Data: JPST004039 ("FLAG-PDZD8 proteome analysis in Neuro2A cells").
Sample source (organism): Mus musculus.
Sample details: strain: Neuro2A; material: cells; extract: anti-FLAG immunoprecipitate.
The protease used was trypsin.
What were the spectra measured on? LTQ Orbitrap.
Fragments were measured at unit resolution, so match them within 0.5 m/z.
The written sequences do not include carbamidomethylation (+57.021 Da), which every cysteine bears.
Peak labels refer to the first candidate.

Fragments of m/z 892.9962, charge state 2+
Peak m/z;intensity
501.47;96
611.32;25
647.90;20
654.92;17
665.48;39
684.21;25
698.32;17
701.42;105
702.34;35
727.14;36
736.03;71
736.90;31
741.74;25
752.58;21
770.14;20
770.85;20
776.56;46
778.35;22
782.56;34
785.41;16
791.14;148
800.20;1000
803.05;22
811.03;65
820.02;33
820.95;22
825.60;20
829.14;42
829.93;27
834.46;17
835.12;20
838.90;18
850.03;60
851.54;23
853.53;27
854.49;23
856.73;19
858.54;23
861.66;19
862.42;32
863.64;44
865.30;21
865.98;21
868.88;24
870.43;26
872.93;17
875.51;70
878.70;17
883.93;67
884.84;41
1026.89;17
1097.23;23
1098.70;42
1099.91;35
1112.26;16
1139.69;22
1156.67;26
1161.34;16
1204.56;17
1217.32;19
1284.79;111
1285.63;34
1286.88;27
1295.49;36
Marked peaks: 501.47 y5+ | 800.20 y15++ | 1156.67 b11+ | 1284.79 b12+ | 611.32 y6-H2O+ | 791.14 y15-H2O++ | 870.43 b8-NH3+ | 1285.63 b12+ 13C
Match: ADSRESLKPATKPVASK
Assignment confidence: probable, 90%
Next best: none in contention
Calculated monoisotopic mass: 1783.9792 Da; Precursor mass error: -0.8 ppm; Backbone bonds with an ion: 3 of 16; Measured neutral mass: 1783.978 Da